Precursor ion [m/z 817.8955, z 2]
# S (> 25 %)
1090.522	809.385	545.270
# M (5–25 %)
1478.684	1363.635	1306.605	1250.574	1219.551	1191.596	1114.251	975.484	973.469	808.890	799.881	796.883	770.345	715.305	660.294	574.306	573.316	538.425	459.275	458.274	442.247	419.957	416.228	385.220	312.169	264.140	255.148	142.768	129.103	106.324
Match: RVEGALGYEDESGPR [very high, 99%]
PTMs: none; Elemental formula: C68H107N21O26; Error: +4.2 ppm; Matched intensity: 69%; Bonds covered: 8 of 14; Observed mass: 1633.776 Da; Order not fixed by the main ion series: V2-E3, A5-E9, P14-R15
Marked peaks:
255.148 → y2-NH3+
312.169 → y3-NH3+
385.220 → b3+
416.228 → y4+
442.247 → b4+
545.270 → y5+
660.294 → y6+
808.890 → parent-H2O++
809.385 → parent-NH3++
975.484 → b9+
1090.522 → b10+
1219.551 → b11+
1250.574 → y12+
1306.605 → b12+
1363.635 → b13+
1478.684 → y14+

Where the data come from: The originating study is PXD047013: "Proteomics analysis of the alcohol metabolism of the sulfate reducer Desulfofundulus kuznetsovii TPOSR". The sample originates from Desulfofundulus sp. TPOSR. The digestion used trypsin. These are HCD spectra acquired on Orbitrap Exploris 480.